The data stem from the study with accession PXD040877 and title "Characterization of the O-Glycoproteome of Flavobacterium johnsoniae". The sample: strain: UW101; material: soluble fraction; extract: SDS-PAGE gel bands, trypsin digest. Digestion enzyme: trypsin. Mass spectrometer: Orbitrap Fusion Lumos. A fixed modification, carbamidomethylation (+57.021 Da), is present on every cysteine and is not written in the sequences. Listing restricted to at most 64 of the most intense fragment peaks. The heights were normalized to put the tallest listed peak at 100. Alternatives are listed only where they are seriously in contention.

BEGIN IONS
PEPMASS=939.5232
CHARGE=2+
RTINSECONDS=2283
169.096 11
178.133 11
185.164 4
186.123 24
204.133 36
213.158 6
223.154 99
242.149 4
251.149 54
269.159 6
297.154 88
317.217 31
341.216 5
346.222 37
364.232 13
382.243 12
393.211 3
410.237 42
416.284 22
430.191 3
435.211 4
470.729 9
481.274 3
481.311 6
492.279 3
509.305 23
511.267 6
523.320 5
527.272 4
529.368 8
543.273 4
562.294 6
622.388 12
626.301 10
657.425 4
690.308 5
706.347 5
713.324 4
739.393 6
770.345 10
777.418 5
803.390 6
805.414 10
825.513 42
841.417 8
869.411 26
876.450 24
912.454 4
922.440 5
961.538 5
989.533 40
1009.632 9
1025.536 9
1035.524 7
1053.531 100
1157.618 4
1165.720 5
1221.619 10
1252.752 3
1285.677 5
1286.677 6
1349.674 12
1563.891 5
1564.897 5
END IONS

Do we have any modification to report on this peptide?
Yes, the peptide is modified: oxidation on M4.

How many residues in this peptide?
18 amino acid residues.

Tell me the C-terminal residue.
Lysine [K].

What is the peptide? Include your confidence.
HILM(+15.99)DSGVALPAQIVLGK
Chance of being right: 99%

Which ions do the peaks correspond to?
internal-PA at 169.096, internal-IV-CO at 185.164, y2-H2O at 186.123, y2 at 204.133, internal-IV at 213.158, a2 at 223.154, internal-QI at 242.149, b2 at 251.149, internal-PAQ at 297.154, y3 at 317.217, internal-QIV at 341.216, b3-H2O at 346.222, b3 at 364.232, internal-LPAQ at 410.237, y4 at 416.284, b9++ at 470.729, internal-PAQIV at 509.305, b4 at 511.267, b10++ at 527.272, y5 at 529.368, b5-CH4SO at 562.294, internal-PAQIVL at 622.388, y6 at 657.425, b7-CH4SO at 706.347, b6 at 713.324, b7 at 770.345, b8-CH4SO at 805.414, y8 at 825.513, a8 at 841.417, b8 at 869.411, b9-CH4SO at 876.450, b9-H2O at 922.440, b10-CH4SO at 989.533, y10 at 1009.632, a10 at 1025.536, b10-H2O at 1035.524, b10 at 1053.531, b12-CH4SO at 1157.618, y12 at 1165.720, b12 at 1221.619, y13 at 1252.752, b13-CH4SO at 1285.677, b13-CH4SO M+1 at 1286.677, b13 at 1349.674, y16-CH4SO at 1563.891, y16-CH4SO M+1 at 1564.897

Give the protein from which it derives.
Peptidase families S8 and S53, subtilisin, kexin, sedolisin (Fjoh_1190, A5FKP7), residues 489 to 506.

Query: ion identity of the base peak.
At m/z 1053.531: b10, corresponding to the first 10 residues (HILMDSGVAL), charge 1+.

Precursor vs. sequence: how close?
Calculated m/z 939.5295 implies an error of -6.7 ppm.

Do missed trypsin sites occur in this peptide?
None were missed.